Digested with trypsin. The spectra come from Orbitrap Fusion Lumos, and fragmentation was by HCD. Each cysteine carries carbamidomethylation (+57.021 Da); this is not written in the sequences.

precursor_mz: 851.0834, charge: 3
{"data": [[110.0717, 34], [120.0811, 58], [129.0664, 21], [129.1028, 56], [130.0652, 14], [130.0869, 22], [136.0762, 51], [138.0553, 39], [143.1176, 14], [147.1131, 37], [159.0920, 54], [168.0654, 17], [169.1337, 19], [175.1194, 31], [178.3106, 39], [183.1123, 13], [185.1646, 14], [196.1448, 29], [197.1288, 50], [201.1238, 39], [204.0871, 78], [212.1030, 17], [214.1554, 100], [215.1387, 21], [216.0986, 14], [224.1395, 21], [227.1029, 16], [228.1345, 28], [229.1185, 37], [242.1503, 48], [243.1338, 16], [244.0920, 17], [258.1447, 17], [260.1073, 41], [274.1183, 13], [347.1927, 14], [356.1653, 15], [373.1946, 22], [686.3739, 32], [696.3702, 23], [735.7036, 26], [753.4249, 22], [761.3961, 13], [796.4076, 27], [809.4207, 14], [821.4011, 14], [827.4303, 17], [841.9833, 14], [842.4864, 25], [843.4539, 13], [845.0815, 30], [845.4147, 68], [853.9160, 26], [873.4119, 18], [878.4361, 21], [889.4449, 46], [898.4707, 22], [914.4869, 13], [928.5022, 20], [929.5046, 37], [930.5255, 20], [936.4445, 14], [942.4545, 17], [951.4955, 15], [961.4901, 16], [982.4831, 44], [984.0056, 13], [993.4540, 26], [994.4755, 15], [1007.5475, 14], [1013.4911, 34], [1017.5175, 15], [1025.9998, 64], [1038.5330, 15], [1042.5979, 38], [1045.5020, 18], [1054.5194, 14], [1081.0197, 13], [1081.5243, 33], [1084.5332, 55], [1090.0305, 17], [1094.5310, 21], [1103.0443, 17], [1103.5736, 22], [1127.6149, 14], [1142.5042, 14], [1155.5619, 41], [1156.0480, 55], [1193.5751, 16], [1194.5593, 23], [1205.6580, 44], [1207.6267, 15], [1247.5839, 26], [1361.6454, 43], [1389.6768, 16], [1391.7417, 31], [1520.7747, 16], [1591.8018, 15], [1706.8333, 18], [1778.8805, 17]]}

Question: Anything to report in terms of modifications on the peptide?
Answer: Yes. Reportable: deamidation on Q17.

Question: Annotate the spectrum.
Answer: 129.10 is y1-H2O; 130.09 is y1-NH3; 136.08 is imm. Y; 147.11 is y1; 159.09 is imm. W; 183.11 is int(LS-H2O); 201.12 is int(LS); 214.16 is a2; 215.14 is int(Q[Deamidated]L-CO); 216.10 is int(QS); 224.14 is b2-H2O; 227.10 is int(PQ[Deamidated]); 242.15 is b2; 243.13 is int(Q[Deamidated]L); 258.14 is y2-H2O; 260.11 is int(MQ); 274.12 is int(SW); 347.19 is y3; 356.17 is b3-NH3; 373.19 is b3; 686.37 is y6; 696.37 is y11++; 796.41 is y13++; 842.49 is y7; 845.08 is parent-H2O+++; 845.41 is parent-NH3+++; 853.92 is y14++; 889.44 is y15++; 929.50 is y8; 982.48 is y16++; 1026.00 is y17++; 1042.60 is y9; 1081.02 is y18-H2O++; 1081.52 is y18-NH3++; 1090.03 is y18++; 1094.53 is b18-NH3++; 1103.04 is b18++; 1142.50 is b10-H2O; 1155.56 is y19++; 1194.56 is b20-NH3++; 1205.66 is y10; 1391.74 is y11; 1520.77 is y12; 1591.80 is y13; 1706.83 is y14

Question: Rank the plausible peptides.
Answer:
1) QIMQSWADAEWYLSRPQ[Deamidated]LAEK | 0.95